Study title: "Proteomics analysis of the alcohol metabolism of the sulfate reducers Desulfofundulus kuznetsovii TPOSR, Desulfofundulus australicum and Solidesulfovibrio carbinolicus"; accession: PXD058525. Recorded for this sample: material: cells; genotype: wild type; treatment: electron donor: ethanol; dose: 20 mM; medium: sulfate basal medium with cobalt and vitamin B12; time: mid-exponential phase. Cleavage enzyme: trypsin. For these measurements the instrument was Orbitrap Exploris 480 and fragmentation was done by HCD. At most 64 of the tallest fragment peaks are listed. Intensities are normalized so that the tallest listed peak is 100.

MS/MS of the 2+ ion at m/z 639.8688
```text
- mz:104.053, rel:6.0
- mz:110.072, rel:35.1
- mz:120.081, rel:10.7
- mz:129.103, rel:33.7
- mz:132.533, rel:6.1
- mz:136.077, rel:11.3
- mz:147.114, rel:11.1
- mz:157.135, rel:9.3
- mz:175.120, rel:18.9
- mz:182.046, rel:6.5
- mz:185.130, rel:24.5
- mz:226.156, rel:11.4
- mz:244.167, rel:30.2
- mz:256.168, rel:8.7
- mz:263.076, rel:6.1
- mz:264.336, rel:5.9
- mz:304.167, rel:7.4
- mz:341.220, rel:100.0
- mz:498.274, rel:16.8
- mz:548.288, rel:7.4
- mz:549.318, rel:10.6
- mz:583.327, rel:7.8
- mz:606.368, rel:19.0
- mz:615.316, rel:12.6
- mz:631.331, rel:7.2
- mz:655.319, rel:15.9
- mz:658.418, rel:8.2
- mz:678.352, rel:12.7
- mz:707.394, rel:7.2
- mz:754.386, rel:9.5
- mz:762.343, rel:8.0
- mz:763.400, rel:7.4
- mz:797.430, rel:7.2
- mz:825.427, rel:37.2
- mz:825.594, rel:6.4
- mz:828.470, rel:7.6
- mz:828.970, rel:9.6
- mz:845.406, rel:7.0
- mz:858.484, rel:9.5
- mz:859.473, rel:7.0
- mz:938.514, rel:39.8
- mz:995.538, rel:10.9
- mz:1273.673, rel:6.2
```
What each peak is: y1 = 147.114; y2 = 244.167; y3 = 341.220; y7 = 858.484; y8 = 995.538; y8++ = 498.274; y10++ = 583.327; b2 = 185.130; b5 = 549.318; b6 = 678.352; b7 = 825.427; b8 = 938.514; y1-H2O = 129.103; y2-H2O = 226.156; a2 = 157.135; a7 = 797.430; imm H = 110.072; imm F = 120.081
Best candidate: LAVHQEFIPPK (prob. 99%)
Modifications: none
Matched intensity: 65%
Cleavages seen: 10 of 10
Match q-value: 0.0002
Precursor neutral mass: 1277.723 Da
Order taken from the database: none